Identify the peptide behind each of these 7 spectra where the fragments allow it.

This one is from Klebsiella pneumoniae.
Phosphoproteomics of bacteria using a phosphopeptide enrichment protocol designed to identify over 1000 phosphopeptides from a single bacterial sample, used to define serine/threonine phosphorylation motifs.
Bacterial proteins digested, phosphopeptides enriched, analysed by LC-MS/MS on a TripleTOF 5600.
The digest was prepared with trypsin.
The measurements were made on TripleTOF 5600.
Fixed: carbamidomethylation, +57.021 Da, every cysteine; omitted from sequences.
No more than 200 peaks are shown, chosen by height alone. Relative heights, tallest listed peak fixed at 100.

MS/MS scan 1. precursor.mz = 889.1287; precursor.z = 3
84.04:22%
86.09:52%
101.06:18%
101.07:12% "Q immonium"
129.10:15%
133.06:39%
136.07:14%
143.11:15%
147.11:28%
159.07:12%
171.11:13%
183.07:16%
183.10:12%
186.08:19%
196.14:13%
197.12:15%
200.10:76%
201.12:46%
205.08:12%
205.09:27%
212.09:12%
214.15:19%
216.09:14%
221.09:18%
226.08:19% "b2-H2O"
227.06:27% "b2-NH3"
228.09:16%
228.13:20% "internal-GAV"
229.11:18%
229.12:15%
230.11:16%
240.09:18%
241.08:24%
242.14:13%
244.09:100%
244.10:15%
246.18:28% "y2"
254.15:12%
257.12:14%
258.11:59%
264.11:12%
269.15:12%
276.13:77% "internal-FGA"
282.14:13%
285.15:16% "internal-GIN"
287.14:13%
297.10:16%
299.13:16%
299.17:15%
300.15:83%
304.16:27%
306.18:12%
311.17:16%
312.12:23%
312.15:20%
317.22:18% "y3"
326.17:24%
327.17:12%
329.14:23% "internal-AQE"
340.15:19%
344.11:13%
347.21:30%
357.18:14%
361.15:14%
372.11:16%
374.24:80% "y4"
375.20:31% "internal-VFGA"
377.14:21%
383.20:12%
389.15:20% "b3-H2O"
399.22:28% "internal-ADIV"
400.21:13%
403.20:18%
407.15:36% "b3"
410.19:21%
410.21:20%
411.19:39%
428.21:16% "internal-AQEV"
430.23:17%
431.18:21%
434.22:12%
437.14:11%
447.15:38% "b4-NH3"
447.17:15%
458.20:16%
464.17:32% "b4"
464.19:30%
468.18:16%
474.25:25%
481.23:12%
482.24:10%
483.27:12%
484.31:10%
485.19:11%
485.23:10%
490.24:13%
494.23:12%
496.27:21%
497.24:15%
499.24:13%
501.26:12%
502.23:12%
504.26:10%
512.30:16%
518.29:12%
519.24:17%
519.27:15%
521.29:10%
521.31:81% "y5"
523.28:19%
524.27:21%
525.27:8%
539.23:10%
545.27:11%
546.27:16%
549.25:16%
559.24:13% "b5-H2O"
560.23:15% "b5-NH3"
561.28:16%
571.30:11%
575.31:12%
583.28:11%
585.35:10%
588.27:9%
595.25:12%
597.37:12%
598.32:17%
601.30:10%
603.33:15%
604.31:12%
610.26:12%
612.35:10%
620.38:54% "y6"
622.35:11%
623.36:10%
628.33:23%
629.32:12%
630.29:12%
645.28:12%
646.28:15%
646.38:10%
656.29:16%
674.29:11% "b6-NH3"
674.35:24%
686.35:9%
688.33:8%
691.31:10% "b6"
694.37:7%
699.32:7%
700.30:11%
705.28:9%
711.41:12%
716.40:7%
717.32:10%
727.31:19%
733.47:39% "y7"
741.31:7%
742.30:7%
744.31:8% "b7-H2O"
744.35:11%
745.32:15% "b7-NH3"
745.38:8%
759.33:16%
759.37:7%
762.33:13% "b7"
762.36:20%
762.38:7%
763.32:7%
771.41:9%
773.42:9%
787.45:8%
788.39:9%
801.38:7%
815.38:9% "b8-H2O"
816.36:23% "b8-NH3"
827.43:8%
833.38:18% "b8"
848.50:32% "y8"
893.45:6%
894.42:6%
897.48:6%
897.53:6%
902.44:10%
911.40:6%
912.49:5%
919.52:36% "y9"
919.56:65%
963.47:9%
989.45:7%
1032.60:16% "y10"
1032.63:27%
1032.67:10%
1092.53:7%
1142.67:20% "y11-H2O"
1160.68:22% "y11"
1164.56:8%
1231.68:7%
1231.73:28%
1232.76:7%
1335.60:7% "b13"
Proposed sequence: DQYGINAASSAQEVAQIADIVFGAVK
P(correct): 0.99
Modifications: none

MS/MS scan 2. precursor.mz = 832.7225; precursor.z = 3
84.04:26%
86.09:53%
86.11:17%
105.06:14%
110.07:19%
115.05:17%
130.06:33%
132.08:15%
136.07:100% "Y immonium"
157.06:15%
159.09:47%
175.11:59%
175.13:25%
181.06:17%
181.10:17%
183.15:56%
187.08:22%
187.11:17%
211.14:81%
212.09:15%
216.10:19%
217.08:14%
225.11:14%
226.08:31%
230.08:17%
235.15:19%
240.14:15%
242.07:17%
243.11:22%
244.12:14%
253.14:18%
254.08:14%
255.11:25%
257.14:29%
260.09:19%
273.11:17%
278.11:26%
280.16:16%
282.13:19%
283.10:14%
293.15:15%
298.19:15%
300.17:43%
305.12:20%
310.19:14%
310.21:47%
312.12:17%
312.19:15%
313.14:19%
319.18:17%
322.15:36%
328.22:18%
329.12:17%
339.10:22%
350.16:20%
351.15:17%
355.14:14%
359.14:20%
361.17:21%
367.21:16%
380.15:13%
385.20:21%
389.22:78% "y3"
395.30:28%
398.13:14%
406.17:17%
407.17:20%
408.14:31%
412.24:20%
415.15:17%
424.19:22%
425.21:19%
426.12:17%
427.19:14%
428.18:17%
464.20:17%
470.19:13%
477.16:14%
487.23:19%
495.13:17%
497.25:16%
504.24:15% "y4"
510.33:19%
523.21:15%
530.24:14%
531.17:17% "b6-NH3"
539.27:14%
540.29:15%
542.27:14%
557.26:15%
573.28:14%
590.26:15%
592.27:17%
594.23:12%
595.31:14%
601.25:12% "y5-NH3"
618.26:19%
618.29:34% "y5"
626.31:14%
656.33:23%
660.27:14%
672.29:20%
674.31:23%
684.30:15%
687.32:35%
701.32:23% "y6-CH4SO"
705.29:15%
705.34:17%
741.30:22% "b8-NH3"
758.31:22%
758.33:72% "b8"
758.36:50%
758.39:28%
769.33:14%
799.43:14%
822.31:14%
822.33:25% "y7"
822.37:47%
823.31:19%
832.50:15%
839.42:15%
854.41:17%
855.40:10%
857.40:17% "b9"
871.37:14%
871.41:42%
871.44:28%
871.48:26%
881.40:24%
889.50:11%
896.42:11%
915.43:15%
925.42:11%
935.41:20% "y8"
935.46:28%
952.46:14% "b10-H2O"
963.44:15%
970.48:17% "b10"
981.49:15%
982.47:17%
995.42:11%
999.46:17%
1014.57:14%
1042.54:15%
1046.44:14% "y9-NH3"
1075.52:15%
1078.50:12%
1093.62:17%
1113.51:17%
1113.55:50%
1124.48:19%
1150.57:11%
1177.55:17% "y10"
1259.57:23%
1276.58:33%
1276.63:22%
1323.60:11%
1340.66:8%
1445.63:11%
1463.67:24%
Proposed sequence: SNN(deam)GSSPLVLWYNQLGM(ox)NDVDR
P(correct): 0.35
Next best: SN(deam)NGSSPLVLWYNQLGM(ox)NDVDR (0.15); something unlisted (0.50)
The doubt is over which residue is modified.

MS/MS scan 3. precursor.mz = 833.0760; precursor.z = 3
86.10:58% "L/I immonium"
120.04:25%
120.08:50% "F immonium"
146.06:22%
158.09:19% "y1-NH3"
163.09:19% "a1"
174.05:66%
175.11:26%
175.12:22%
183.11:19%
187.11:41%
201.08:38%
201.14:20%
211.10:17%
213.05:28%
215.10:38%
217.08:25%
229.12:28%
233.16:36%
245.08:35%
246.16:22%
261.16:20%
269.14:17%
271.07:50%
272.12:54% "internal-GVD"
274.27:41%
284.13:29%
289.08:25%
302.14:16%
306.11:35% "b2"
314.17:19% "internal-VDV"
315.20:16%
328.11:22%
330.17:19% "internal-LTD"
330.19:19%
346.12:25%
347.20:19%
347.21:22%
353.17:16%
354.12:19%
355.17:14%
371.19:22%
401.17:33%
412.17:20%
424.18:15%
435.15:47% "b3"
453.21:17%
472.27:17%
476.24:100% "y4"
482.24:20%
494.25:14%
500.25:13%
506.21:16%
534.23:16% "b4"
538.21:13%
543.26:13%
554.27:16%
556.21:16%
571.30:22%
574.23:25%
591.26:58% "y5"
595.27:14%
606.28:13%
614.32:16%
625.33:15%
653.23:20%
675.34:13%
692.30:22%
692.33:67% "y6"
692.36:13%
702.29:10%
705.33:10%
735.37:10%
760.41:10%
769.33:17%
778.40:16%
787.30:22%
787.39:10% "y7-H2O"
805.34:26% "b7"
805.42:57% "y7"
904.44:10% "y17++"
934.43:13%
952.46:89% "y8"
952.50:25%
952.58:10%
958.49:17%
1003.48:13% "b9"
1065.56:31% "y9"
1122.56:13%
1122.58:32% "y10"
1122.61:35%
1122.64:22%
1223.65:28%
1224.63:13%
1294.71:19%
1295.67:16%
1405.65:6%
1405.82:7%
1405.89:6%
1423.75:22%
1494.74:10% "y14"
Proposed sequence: W(kyn)DEVGVDVVAEATGIFLTDETAR
P(correct): 0.90
Modifications: oxidation to kynurenine on W1

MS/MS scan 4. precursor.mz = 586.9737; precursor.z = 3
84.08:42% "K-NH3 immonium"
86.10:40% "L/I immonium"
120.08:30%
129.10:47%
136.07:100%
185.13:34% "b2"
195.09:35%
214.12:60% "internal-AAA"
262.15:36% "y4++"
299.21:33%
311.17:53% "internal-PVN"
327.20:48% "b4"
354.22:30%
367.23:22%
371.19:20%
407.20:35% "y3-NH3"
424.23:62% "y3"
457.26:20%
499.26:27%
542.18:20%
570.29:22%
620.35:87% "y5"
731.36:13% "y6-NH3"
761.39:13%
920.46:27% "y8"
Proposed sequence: IAAALGDNIN(deam)GQPVNYK
P(correct): 0.75
Next best: something unlisted (0.25)

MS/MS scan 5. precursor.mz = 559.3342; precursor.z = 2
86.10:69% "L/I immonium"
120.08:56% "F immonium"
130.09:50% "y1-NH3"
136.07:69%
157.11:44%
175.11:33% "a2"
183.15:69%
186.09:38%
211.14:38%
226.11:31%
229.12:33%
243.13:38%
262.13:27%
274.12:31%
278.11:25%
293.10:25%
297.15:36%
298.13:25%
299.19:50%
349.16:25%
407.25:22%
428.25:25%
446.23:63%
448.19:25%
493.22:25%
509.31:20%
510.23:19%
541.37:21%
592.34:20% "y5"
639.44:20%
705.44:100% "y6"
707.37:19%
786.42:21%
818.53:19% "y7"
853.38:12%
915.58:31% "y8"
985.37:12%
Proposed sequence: TTPIIGQFLK
P(correct): 0.75
Next best: something unlisted (0.25)

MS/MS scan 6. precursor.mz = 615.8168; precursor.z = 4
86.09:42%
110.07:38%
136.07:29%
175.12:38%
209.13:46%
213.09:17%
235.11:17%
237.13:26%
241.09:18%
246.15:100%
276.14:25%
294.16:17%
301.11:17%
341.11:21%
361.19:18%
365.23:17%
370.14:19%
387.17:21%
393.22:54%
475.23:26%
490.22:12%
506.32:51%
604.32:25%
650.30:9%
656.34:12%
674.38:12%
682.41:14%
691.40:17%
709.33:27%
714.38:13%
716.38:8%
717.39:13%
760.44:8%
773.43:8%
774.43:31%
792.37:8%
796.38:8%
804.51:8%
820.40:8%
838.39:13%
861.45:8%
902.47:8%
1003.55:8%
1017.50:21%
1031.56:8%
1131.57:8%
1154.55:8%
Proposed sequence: unassigned

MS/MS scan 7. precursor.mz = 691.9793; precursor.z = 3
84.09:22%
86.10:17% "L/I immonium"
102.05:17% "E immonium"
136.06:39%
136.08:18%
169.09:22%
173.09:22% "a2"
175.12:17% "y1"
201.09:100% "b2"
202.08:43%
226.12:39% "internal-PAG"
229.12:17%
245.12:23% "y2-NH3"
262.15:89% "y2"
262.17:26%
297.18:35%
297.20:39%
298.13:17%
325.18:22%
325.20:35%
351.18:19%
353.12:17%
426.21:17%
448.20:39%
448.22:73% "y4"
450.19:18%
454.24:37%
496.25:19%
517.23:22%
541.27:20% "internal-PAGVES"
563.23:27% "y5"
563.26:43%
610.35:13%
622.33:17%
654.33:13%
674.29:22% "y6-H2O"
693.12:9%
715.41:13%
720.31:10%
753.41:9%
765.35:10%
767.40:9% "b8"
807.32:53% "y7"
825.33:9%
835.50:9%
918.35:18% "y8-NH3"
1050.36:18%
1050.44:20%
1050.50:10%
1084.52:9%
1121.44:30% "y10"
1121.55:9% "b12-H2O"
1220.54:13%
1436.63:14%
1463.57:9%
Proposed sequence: AELPAGVESVADQDEN(deam)GESR
P(correct): 0.85
Next best: something unlisted (0.15)
Modifications: deamidation on N16